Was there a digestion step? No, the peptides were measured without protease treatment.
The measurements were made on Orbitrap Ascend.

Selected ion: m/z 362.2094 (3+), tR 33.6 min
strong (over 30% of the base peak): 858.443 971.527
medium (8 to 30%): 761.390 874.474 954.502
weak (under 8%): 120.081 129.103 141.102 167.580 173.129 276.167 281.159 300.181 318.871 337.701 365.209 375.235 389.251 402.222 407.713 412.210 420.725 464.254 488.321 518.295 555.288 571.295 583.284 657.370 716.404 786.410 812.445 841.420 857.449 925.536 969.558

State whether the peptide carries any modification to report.
No modifications to list.

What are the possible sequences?
IPAERETRL, 99%

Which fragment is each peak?
y3: 389.251
y4: 518.295
y5++: 337.701
y6++: 402.222
y7: 874.474
y8: 971.527
y5-NH3: 657.370
y6-NH3: 786.410
y7-NH3: 857.449
y8-NH3: 954.502
internal-PAERE: 583.284
Likely interfering peptide: NPRNNLRSL, charge 3, m/z 361.87; its peaks: y3 375.235, y4 488.321, y6 716.404, y8 969.558